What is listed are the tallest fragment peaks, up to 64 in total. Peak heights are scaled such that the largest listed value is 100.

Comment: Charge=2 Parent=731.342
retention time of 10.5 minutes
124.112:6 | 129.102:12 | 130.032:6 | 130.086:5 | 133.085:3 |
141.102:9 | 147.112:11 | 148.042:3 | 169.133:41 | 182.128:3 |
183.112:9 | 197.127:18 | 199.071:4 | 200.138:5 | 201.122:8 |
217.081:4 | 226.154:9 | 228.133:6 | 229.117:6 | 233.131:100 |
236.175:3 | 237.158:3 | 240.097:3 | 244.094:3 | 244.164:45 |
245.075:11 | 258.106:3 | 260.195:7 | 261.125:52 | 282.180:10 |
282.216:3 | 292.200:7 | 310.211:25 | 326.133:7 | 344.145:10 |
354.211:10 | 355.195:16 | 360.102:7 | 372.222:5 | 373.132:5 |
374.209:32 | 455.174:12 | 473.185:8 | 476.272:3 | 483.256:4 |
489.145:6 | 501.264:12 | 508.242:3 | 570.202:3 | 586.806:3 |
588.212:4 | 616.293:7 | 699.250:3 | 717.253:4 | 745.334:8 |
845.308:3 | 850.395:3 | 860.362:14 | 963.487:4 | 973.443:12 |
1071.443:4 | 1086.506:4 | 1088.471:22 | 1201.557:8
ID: M[Oxidation]LLN[Deamidated]LDEDEQPK (confident, 99%)
Share of listed intensity explained: 73%
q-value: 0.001
Observed mass: 1460.669 Da
Order not shown by the fragments: M1-L2
Assignments: 129.102 -> y1-H2O; 130.086 -> y1-NH3; 147.112 -> y1; 197.127 -> b2-CH4SO; 201.122 -> internal LN[Deamidated]-CO; 217.081 -> internal DE-CO; 226.154 -> y2-H2O; 229.117 -> internal LN[Deamidated]; 233.131 -> a2; 240.097 -> internal EQ-H2O; 244.164 -> y2; 245.075 -> internal DE; 258.106 -> internal EQ; 261.125 -> b2; 310.211 -> b3-CH4SO; 344.145 -> internal N[Deamidated]LD; 354.211 -> y3-H2O; 355.195 -> y3-NH3; 360.102 -> internal DED; 372.222 -> y3; 373.132 -> internal DEQ; 374.209 -> b3; 473.185 -> internal N[Deamidated]LDE; 483.256 -> y4-H2O; 489.145 -> internal DEDE; 501.264 -> y4; 616.293 -> y5; 745.334 -> y6; 860.362 -> y7; 973.443 -> y8; 1071.443 -> y9-NH3; 1088.471 -> y9; 1201.557 -> y10

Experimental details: Sampled organism(s): Arabidopsis thaliana. The study asks which kinases phosphorylate the plant transcriptional co-regulator RCD1 and where. Recombinant GST-RCD1 was phosphorylated in vitro by each of four photoregulatory protein kinases (PPK1-4) or left without kinase, and phosphopeptides were mapped by LC-MS/MS; an in vivo immunoprecipitate of RCD1 from Arabidopsis was also analysed. Sample conditions: material: recombinant GST-RCD1 protein; treatment: in vitro kinase assay with GST-PPK2; extract: TiO2 phosphopeptide enrichment. The protease used was trypsin. Instrument: Q Exactive HF; fragmentation: HCD.